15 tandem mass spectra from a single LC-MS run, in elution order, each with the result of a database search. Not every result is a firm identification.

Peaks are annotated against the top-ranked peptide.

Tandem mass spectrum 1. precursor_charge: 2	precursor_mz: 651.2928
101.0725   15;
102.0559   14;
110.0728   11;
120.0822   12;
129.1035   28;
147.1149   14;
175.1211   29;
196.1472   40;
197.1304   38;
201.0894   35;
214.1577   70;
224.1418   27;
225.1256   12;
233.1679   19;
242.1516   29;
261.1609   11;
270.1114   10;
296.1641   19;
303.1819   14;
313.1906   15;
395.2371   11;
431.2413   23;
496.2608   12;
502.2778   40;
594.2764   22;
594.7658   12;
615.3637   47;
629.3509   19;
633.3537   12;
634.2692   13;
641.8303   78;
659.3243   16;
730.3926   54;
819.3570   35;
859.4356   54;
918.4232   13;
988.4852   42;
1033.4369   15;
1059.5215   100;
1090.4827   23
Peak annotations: y1 at 175.1211, y4 at 496.2608, y10++ at 594.2764, y5 at 659.3243, y6 at 819.3570, y7 at 918.4232, y8 at 1033.4369, y9 at 1090.4827
Hits:
  NPGDVC[Carbamidomethyl]YYASR (0.90)
Elemental formula: C55H80N16O19S
Observed mass: 1300.571 Da

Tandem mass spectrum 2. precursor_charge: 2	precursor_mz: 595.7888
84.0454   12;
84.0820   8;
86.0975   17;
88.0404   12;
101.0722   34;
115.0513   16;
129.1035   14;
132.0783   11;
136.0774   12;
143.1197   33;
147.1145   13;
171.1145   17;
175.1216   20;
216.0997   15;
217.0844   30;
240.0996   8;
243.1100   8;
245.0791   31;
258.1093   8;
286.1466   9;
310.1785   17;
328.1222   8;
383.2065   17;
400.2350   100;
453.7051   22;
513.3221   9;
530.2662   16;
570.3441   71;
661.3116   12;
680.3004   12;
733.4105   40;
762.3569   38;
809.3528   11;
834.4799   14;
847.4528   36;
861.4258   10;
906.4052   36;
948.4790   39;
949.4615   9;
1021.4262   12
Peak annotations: immonium Q-NH3 at 84.0454, immonium K-NH3 at 84.0820, immonium Q at 101.0722, b2 at 115.0513, y1-H2O at 129.1035, immonium Y at 136.0774, y1 at 147.1145, b3 at 243.1100, y2 at 310.1785, b6 at 530.2662, y5 at 661.3116, y6 at 762.3569, y7 at 861.4258
Hits:
  GGQSVTMGYYK (0.99)
Elemental formula: C52H79N13O17S
Observed mass: 1189.563 Da

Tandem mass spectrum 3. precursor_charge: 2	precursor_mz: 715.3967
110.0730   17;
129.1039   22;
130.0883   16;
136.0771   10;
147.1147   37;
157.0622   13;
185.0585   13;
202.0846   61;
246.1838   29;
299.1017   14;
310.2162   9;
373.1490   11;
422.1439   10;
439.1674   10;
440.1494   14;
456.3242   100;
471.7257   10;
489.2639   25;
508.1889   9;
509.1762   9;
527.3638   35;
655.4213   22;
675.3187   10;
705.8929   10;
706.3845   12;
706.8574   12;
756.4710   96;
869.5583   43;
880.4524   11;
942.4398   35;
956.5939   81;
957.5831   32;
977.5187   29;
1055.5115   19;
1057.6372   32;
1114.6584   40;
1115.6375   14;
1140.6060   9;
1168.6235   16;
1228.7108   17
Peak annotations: y1-H2O at 129.1039, y1-NH3 at 130.0883, y1 at 147.1147, b2-NH3 at 185.0585, b2 at 202.0846, b4-NH3 at 299.1017, b5 at 373.1490, precursor-H2O++ at 706.3845, y9 at 1057.6372, y10 at 1114.6584, y12 at 1228.7108
Hits:
  NSGGGIIKAEIENK (0.75)
Observed mass: 1428.779 Da

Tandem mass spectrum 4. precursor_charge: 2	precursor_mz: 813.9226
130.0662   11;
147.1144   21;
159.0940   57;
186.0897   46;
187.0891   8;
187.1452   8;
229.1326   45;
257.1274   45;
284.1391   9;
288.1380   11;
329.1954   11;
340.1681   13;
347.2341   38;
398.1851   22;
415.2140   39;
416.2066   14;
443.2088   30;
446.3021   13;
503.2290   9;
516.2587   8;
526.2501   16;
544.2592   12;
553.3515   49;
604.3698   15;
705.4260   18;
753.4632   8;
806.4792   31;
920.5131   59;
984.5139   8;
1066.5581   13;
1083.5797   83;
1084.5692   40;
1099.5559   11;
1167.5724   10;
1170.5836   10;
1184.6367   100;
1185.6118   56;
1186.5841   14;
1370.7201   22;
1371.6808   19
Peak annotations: y1 at 147.1144, immonium W at 159.0940, b3 at 186.0897, a4 at 229.1326, b4 at 257.1274, WT internal at 288.1380, y3 at 347.2341, a5 at 415.2140, b5 at 443.2088, y4 at 446.3021, a6 at 516.2587, b6-H2O at 526.2501, b6 at 544.2592, y6 at 604.3698, y7 at 705.4260, y8 at 806.4792, y9 at 920.5131, y10-NH3 at 1066.5581, y10 at 1083.5797, y11 at 1184.6367, y12 at 1370.7201
Hits:
  AGGAWTYNTTSAVTVK (0.99)
Elemental formula: C72H111N19O24
Observed mass: 1625.831 Da

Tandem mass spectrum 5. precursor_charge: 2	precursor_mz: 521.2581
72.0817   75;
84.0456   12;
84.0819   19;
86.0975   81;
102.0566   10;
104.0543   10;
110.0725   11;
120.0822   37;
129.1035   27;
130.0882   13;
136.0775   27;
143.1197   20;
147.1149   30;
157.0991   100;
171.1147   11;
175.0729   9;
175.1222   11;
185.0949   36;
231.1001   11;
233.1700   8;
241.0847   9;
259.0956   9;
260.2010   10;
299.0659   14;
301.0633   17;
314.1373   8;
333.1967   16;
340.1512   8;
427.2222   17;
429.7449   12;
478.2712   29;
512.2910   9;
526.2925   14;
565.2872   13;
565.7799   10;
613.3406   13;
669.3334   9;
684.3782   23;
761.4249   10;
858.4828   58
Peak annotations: immonium K-NH3 at 84.0819, immonium L/I at 86.0975, immonium M at 104.0543, y1-H2O at 129.1035, y1-NH3 at 130.0882, immonium Y at 136.0775, y1 at 147.1149, a2 at 175.0729, y2 at 260.2010, y5 at 669.3334
Hits:
  DSGLMYDLK (0.50)
Observed mass: 1040.502 Da

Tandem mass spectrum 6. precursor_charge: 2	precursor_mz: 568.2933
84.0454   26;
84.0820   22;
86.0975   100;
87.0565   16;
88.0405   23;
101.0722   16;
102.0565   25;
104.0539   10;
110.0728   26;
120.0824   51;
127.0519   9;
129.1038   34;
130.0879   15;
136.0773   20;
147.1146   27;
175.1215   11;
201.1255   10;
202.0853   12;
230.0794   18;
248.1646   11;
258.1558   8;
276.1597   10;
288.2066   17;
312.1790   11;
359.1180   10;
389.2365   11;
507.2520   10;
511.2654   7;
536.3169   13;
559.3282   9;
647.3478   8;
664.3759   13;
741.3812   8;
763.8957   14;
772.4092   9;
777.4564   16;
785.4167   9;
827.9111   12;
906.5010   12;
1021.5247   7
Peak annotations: immonium E-H2O at 84.0454, immonium K-NH3 at 84.0820, immonium L/I at 86.0975, a1 at 87.0565, immonium D at 88.0405, immonium Q at 101.0722, immonium E at 102.0565, immonium F at 120.0824, y1-H2O at 129.1038, y1-NH3 at 130.0879, y1 at 147.1146, a2 at 202.0853, b2 at 230.0794, y2 at 276.1597, b3 at 359.1180, y3 at 389.2365, y8++ at 511.2654, y4 at 536.3169, y5-NH3 at 647.3478, y5 at 664.3759, y6 at 777.4564, y7 at 906.5010, y8 at 1021.5247
Hits:
  NDELQFLEK (0.99)
Elemental formula: C50H78N12O18
Observed mass: 1134.572 Da

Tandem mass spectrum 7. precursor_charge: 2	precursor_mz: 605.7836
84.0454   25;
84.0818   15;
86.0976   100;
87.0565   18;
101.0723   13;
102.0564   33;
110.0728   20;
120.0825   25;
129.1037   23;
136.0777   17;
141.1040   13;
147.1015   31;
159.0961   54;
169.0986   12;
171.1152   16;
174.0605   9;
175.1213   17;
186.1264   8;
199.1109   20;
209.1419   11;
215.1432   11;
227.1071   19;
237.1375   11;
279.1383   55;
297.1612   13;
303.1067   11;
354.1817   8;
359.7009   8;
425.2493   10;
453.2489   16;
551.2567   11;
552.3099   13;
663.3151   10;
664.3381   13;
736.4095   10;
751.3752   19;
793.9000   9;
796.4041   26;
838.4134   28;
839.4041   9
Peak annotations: immonium K-NH3 at 84.0818, immonium L/I at 86.0976, y1-H2O at 129.1037, y5 at 551.2567, y6 at 664.3381, y7 at 751.3752, y8 at 838.4134
Hits:
  DAWSSLGDMTK (0.70)
  GITC[Carbamidomethyl]DIGSMEK (0.05)
More than one peptide fits the precursor and some of the fragments.
Observed mass: 1209.553 Da

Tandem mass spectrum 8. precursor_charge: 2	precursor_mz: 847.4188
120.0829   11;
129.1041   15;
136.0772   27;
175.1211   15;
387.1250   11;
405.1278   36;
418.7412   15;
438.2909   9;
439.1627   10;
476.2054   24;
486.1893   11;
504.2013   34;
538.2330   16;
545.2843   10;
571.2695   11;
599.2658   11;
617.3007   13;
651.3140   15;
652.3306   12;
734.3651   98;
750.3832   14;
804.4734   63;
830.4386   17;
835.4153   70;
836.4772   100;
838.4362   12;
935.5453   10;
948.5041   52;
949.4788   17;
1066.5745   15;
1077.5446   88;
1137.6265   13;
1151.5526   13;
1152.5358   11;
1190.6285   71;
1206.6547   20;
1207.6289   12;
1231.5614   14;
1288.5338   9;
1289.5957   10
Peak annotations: immonium F at 120.0829, y1 at 175.1211, b4 at 405.1278, a5 at 476.2054, b5-H2O at 486.1893, b5 at 504.2013, y6 at 734.3651, y7 at 835.4153, y8 at 948.5041, y9 at 1077.5446, y10 at 1190.6285
Hits:
  SSDDVIELTPSNFNR (0.99)
Elemental formula: C71H112N20O28
Observed mass: 1692.823 Da

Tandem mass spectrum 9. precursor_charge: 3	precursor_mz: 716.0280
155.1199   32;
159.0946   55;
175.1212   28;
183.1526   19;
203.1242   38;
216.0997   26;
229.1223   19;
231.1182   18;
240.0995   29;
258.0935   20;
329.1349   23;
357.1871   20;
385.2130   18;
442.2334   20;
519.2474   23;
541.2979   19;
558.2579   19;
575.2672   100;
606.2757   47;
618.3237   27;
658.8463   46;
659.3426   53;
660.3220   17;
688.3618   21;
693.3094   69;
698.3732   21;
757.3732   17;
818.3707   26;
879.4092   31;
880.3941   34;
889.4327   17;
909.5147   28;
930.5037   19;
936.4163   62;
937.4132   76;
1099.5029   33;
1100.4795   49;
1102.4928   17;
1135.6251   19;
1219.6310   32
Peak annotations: y1 at 175.1212, b4 at 519.2474, y11 at 1219.6310
Hits:
  VQYQFEMESFDSIPGLVR via the M+1 peak (0.30)
  MPEDQVARRGTTVQLEC[Carbamidomethyl]R (0.15)
More than one peptide fits the precursor and some of the fragments.
Observed mass: 2145.062 Da (M+1 peak)

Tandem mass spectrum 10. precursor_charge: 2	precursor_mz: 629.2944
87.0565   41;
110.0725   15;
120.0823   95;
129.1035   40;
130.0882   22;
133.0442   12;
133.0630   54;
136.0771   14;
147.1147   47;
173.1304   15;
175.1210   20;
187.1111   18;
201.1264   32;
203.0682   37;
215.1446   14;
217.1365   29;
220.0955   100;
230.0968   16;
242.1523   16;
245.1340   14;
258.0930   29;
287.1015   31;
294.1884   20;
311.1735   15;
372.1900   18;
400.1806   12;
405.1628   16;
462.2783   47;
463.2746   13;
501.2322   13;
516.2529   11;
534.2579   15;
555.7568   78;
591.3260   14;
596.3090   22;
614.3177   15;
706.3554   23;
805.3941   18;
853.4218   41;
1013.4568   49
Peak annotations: immonium F at 120.0823, y1-H2O at 129.1035, y1-NH3 at 130.0882, immonium C(cam) at 133.0442, y1 at 147.1147, a2 at 217.1365, b2 at 245.1340, y2 at 294.1884, b3 at 405.1628, y4 at 462.2783, y9++ at 555.7568, y5 at 591.3260, y6 at 706.3554, y7 at 853.4218, y8 at 1013.4568
Hits:
  FPC[Carbamidomethyl]FDEPAFK (0.99)
Elemental formula: C60H80N12O16S
Observed mass: 1256.574 Da

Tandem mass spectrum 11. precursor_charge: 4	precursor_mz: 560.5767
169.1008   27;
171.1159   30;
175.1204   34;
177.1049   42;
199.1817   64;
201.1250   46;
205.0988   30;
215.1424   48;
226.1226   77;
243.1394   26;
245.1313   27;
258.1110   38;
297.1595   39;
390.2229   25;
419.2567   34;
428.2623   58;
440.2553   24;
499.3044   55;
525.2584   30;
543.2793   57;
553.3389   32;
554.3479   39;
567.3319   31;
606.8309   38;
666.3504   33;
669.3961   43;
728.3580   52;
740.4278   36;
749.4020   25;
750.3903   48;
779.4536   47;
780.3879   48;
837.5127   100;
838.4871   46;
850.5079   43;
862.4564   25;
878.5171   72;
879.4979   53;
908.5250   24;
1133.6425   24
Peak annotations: y1 at 175.1204, b9++ at 390.2229, y9++ at 419.2567, y4 at 428.2623, y5 at 499.3044, b6 at 554.3479, y12++ at 567.3319, y7 at 669.3961, y8 at 740.4278, b9 at 779.4536, b19-NH3++ at 862.4564, b10 at 878.5171, y10 at 908.5250, y12 at 1133.6425
Hits:
  AAGR[Dimethyl]GIPAGVPMPQAPAGLAGPVR (0.35)
Observed mass: 2238.278 Da

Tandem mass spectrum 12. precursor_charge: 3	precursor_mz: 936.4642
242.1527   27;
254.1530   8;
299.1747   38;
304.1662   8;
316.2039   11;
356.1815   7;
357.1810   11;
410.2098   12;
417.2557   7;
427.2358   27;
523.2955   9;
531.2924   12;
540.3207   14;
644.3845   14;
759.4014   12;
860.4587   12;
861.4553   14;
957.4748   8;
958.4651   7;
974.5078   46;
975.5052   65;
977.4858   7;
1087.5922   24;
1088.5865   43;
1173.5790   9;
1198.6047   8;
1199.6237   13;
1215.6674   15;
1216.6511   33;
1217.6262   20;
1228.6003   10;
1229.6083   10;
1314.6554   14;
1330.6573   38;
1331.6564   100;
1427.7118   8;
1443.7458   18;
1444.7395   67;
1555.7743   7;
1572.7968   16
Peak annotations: y10 at 1173.5790
Hits:
  SNLSGHLLSASDDHTVC[Carbamidomethyl]LWDINAGPK (0.35)
Observed mass: 2806.371 Da

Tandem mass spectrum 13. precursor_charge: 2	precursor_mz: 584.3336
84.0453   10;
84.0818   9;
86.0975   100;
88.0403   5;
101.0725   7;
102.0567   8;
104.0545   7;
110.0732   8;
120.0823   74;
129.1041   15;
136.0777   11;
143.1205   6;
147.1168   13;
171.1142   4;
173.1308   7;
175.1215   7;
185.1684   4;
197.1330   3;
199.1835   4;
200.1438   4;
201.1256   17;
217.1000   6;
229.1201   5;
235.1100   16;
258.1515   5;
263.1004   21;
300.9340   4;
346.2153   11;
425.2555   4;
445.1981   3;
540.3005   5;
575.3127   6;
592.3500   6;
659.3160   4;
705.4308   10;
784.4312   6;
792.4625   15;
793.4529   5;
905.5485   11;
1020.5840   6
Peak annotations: immonium Q-NH3 at 84.0453, immonium K-NH3 at 84.0818, immonium L/I at 86.0975, immonium D at 88.0403, immonium Q at 101.0725, immonium F at 120.0823, y1-H2O at 129.1041, VA internal at 171.1142, LS-CO internal at 173.1308, LS internal at 201.1256, DL internal at 229.1201, a2 at 235.1100, b2 at 263.1004, y3 at 346.2153, precursor-H2O++ at 575.3127, y5 at 592.3500, y6 at 705.4308, y7 at 792.4625, y8 at 905.5485, y9 at 1020.5840
Hits:
  FDLSLFVAQK (0.99)
Elemental formula: C56H86N12O15
Observed mass: 1166.653 Da

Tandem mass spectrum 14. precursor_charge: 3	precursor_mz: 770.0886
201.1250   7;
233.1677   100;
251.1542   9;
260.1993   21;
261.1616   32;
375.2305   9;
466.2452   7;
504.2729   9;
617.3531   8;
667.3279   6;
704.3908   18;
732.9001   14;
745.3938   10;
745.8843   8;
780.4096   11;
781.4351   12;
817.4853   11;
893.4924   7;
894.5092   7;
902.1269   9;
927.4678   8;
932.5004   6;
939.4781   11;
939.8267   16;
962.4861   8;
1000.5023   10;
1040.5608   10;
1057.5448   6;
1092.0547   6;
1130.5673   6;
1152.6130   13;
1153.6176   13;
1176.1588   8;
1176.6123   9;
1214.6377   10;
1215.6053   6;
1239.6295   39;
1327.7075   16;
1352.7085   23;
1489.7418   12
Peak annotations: y3 at 375.2305, y11-H2O++ at 667.3279, y12-H2O++ at 745.3938, y12-NH3++ at 745.8843, y16++ at 962.4861, b11 at 1214.6377, b12 at 1327.7075
Hits:
  LVTATSLDREQISEYNISLR (0.15)
  EVQVSQASLGFELTSVEKSLR via the M+1 peak (0.10)
Observed mass: 2307.244 Da

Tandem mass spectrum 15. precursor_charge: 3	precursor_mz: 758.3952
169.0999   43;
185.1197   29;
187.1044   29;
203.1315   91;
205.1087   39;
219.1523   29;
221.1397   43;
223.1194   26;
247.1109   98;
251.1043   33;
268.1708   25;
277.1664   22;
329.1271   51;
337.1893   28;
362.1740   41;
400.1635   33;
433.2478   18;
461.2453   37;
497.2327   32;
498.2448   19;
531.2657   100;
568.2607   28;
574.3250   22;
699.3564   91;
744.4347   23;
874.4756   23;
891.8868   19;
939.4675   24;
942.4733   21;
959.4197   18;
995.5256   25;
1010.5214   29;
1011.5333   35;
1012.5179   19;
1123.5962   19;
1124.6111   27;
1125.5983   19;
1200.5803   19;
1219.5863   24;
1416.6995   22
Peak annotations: a2 at 219.1523, PAPA internal at 337.1893, b3 at 362.1740, a4 at 433.2478, b4 at 461.2453, y5 at 531.2657, PAPAC[Carbamidomethyl]A internal at 568.2607, b5 at 574.3250, y7 at 699.3564, b7 at 744.4347, y10 at 942.4733, b11-H2O at 1200.5803
Hits:
  FVDVLGLEEESLGSVPAPAC[Carbamidomethyl]AL (0.90)
Elemental formula: C101H161N23O34S
Observed mass: 2272.164 Da

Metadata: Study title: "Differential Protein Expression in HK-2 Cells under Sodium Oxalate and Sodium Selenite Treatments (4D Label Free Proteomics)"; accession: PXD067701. The biological source of the sample is Homo sapiens. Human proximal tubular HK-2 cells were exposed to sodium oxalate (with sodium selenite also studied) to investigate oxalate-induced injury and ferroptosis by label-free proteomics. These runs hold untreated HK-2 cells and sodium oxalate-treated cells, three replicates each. Conditions of this sample: strain: HK-2; material: cells; treatment: sodium oxalate. The peptides result from digestion with trypsin. Spectra from Q Exactive, fragmentation method HCD.